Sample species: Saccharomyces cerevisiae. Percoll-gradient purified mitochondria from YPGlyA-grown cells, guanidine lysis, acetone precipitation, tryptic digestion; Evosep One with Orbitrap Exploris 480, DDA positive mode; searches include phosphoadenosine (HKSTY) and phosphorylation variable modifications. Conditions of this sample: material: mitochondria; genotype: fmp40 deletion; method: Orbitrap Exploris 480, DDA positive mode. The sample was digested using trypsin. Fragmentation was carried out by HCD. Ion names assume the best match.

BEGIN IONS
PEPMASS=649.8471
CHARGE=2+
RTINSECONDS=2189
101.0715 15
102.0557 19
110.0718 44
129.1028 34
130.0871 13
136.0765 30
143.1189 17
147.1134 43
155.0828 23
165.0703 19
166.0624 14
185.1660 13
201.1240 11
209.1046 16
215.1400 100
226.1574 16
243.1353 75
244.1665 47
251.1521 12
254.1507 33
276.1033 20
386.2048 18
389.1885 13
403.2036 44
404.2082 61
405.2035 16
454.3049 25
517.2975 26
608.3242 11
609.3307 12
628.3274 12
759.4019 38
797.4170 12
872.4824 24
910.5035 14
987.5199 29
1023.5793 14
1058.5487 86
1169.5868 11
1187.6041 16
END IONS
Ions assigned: 147.1134 y1, 244.1665 y2, 454.3049 y4, 797.4170 y7, 910.5035 y8, 1023.5793 y9, 276.1033 b2, 389.1885 b3, 129.1028 y1-H2O, 130.0871 y1-NH3, 226.1574 y2-H2O, 101.0715 Imm-Q
Top hit: M[Oxidation]QLLNNDPLPK [99%]
Elemental formula: C56H95N15O18S; Calculated mass: 1297.6700 Da; Error: +7.4 ppm; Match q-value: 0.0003; Source protein: Cruciform cutting endonuclease 1, mitochondrial (CCE1, Q03702); Taxon: Saccharomyces cerevisiae; Neutral mass: 1297.680 Da; Stretches of unproven order: M1-Q2, N5-D7, P8-L9
Probable co-eluting peptide: LEADLNQLEQK (2+), giving 243.1353 b2, 517.2975 y4, 759.4019 y6, 872.4824 y7, 987.5199 y8, 1058.5487 y9